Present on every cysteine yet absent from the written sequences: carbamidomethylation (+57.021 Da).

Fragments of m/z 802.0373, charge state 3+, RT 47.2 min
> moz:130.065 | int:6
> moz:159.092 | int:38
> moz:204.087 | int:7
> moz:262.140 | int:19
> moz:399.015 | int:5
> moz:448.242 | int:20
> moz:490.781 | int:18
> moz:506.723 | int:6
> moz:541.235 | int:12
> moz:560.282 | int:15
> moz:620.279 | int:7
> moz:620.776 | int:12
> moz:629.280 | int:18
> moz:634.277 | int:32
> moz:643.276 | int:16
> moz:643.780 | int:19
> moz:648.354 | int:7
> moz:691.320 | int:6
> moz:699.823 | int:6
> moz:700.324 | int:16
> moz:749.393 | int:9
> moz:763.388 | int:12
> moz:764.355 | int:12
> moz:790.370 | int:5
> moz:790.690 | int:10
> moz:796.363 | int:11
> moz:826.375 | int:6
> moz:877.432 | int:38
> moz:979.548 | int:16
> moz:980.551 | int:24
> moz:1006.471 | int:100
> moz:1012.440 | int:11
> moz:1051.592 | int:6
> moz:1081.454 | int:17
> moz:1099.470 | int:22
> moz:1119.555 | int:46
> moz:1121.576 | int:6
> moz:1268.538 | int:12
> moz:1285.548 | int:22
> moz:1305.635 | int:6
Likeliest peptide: SAHSSQLDADSWIENDSLSVDK
Conf.: 90%
Competing matches: nothing close
Modifications: none
Chemical formula: C100H154N28O41
Calculated mass: 2403.0826 Da
Matched intensity: 73%
From protein: Trafficking protein particle complex subunit 10 (TRAPPC10, P48553)
Assignments: imm. W 159.092, y2 262.140, y4 448.242, b10²⁺ 506.723, b11-H2O²⁺ 541.235, y10²⁺ 560.282, b12-H2O²⁺ 634.277, b12²⁺ 643.276, b12²⁺ 13C 643.780, y6 648.354, b13²⁺ 699.823, y7 763.388, p-NH3³⁺ 796.363, b8 826.375, y8 877.432, y9 1006.471, b10 1012.440, b11-H2O 1081.454, b11 1099.470, y10 1119.555, b12-NH3 1268.538, b12 1285.548, y11 1305.635

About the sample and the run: The sample material stems from Homo sapiens. The technique used to fragment the peptides was HCD.